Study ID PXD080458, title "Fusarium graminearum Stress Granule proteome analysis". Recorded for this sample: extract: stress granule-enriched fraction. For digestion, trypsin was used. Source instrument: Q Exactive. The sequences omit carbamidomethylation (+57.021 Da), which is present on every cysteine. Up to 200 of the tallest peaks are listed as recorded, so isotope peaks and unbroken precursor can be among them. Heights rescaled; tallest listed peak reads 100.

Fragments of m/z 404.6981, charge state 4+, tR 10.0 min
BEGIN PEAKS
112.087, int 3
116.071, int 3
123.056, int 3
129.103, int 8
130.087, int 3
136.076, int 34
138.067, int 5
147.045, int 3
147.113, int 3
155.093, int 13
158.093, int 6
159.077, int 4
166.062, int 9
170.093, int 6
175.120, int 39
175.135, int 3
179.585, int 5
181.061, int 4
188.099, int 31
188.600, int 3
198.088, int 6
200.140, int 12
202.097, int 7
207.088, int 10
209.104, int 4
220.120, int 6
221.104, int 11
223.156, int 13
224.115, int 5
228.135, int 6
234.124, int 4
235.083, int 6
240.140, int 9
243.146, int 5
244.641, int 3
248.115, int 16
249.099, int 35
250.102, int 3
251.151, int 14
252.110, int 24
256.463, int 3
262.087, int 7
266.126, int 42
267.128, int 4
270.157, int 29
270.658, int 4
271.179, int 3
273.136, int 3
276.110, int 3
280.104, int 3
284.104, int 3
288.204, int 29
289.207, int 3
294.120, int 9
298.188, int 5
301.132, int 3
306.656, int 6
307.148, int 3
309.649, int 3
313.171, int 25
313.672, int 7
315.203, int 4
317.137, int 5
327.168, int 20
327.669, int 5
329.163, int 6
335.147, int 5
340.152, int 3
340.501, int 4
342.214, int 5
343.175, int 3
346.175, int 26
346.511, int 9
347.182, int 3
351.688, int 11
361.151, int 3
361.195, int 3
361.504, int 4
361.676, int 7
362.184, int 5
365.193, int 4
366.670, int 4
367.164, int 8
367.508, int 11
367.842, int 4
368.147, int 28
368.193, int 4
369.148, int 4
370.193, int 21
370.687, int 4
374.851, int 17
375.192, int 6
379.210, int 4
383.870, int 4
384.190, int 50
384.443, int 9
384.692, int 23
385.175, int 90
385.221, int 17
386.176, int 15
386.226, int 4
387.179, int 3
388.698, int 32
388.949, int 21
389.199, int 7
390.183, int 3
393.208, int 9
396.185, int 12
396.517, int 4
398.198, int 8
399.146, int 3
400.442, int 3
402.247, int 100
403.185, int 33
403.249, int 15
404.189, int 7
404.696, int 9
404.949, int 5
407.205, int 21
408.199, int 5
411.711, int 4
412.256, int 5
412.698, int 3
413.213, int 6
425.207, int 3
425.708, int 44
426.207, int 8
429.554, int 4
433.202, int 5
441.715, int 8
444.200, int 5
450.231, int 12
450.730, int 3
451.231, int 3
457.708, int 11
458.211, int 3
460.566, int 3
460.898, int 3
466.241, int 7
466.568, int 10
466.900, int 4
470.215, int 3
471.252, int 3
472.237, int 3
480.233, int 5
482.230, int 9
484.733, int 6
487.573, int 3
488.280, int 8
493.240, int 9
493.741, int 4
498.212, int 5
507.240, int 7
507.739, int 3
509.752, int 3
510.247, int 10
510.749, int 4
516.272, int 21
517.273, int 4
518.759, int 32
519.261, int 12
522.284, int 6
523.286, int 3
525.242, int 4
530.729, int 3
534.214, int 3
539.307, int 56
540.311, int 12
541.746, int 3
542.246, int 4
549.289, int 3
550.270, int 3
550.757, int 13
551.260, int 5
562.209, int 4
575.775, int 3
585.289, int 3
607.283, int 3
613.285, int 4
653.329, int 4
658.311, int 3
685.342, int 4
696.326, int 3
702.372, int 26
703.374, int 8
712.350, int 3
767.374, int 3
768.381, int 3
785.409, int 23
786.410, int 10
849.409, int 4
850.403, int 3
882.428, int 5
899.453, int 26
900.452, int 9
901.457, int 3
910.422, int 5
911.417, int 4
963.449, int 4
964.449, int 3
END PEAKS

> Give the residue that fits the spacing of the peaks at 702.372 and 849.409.
With a residue mass of 147.035, methionine (M) with oxidation matches the gap of 147.037.

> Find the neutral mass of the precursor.
1614.763 Da, calculated as (m/z − 1.00728) × 4.

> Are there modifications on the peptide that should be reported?
The answer is yes: oxidation on M7.

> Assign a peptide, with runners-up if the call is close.
HQHIHNM(ox)YHNIR [0.99]

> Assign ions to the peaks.
immonium R-NH3 at 112.087, immonium Y at 136.076, y1-NH3 at 158.093, y1 at 175.120, NI-CO internal at 200.140, b3^2 at 202.097, HI-CO internal at 223.156, HN-CO internal at 224.115, NI internal at 228.135, b2-H2O at 248.115, b2-NH3 at 249.099, b2-NH3 M+1 at 250.102, HI internal at 251.151, HN internal at 252.110, b6^3 at 256.463, NM(ox) internal at 262.087, b2 at 266.126, b2 M+1 at 267.128, y4^2 at 270.157, y4^2 M+1 at 270.658, y2-NH3 at 271.179, YH-CO internal at 273.136, y2 at 288.204, y2 M+1 at 289.207, YH internal at 301.132, b5^2 at 327.168, b5^2 M+1 at 327.669, y5-NH3^2 at 343.175, y5^2 at 351.688, IHN internal at 365.193, y8^3 at 367.508, y8^3 M+1 at 367.842, a3 at 375.192, QHI internal at 379.210, b6^2 at 384.190, b6^2 M+1 at 384.692, b3-H2O at 385.175, y3-NH3 at 385.221, b3-H2O M+1 at 386.176, y3-NH3 M+1 at 386.226, b3-H2O M+2 at 387.179, prec-CH4SO^4 at 388.698, prec-CH4SO^4 M+1 at 388.949, prec-CH4SO^4 M+2 at 389.199, y6-CH4SO^2 at 393.208, HNM(ox) internal at 399.146, prec-NH3^4 at 400.442, y3 at 402.247, y3 M+1 at 403.249, prec^4 at 404.696, prec^4 M+1 at 404.949, y6^2 at 425.207, y7-CH4SO^2 at 450.231, y7-CH4SO^2 M+1 at 450.730, y7-CH4SO^2 M+2 at 451.231, b7^2 at 457.708, b7^2 M+1 at 458.211, y7^2 at 482.230, b4 at 516.272, b4 M+1 at 517.273, y8-CH4SO^2 at 518.759, y8-CH4SO^2 M+1 at 519.261, y4-NH3 at 522.284, y4-NH3 M+1 at 523.286, b8-NH3^2 at 530.729, y4 at 539.307, y4 M+1 at 540.311, y8-NH3^2 at 542.246, y8^2 at 550.757, y8^2 M+1 at 551.260, HNM(ox)Y internal at 562.209, b5 at 653.329, y5-NH3 at 685.342, y5 at 702.372, y5 M+1 at 703.374, b6 at 767.374, b6 M+1 at 768.381, y6-CH4SO at 785.409, y6-CH4SO M+1 at 786.410, y6 at 849.409, y7-CH4SO at 899.453, y7-CH4SO M+1 at 900.452, y7-CH4SO M+2 at 901.457, y7 at 963.449, y7 M+1 at 964.449